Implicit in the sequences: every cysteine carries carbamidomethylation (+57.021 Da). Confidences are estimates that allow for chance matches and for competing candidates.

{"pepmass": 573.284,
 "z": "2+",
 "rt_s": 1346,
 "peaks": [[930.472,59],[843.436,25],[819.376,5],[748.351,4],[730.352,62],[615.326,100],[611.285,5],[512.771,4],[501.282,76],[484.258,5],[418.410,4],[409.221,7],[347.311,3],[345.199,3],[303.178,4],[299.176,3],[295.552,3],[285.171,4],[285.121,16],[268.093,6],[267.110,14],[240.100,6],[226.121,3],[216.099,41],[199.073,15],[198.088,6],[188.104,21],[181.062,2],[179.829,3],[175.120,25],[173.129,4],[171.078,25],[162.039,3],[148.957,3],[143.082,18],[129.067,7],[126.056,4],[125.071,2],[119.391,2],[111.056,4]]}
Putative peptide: NTSLDNPTQR - 99%
PTMs: none; Share of listed intensity explained: 76%; Taxon: Homo sapiens; Measured neutral mass: 1144.553 Da
Assignments: 615.326 y5 | 501.282 y4 | 730.352 y6 | 930.472 y8 | 216.099 b2 | 175.120 y1 | 843.436 y7 | 188.104 a2 | 285.121 b3-H2O | 199.073 b2-NH3 | 198.088 b2-H2O | 484.258 y4-NH3 | 303.178 y2 | 285.171 y2-H2O

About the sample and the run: The sample was sourced from Homo sapiens. The peptide ions were fragmented by HCD.